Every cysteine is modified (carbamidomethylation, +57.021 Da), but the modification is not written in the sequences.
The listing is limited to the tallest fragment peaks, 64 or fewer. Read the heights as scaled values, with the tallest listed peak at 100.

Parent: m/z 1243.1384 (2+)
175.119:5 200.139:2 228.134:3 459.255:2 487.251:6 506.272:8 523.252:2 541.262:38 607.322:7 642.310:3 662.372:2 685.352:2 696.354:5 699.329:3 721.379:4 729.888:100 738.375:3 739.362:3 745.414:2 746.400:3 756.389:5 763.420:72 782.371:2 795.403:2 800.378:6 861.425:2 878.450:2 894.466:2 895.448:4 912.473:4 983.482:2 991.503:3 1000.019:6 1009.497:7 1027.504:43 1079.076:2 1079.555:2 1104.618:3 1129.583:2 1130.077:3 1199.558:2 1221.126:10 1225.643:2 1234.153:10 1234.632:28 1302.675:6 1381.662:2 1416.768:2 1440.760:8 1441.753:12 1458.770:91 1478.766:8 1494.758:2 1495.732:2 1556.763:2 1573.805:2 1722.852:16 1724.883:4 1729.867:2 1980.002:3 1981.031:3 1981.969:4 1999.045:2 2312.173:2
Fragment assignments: 175.12: y1, 200.14: a2, 228.13: b2, 459.26: a5, 487.25: b5, 506.27: y4, 541.26: internal PTAGVD, 662.37: y5, 685.35: b7, 696.35: internal PQELID, 721.38: y12-NH3 2+, 729.89: y12 2+, 738.38: b8-H2O, 739.36: b8-NH3, 745.41: y6-H2O, 746.40: y6-NH3, 756.39: b8, 763.42: y6, 795.40: b9-H2O, 861.43: y7-NH3, 878.45: y7, 894.47: b10-H2O, 895.45: b10-NH3, 912.47: b10, 991.50: y18-NH3 2+, 1000.02: y18 2+, 1009.50: b11-H2O, 1027.50: b11, 1104.62: y9, 1129.58: y21 2+, 1130.08: y21 2+ M+1, 1234.63: p-NH3 2+, 1381.66: b14, 1440.76: y12-H2O, 1441.75: y12-NH3, 1458.77: y12, 1494.76: b15, 1556.76: y13-NH3, 1573.81: y13, 1722.85: b17, 1980.00: b19, 1981.03: y18-H2O, 1999.05: y18
Leading candidate: NITGTPTAGVDPQELIDTRPYAR (60%); NITGTPTAGVDPQELLDTRPYAR (35%)
Measured neutral mass: 2484.262 Da

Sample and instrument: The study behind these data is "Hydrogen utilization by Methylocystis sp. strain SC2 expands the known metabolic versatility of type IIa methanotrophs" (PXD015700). Organism(s): Methylocystis hydrogenophila. Recorded for this sample: strain: SC2; material: cells. The protein sample was treated with trypsin for digestion. Which instrument? Q Exactive.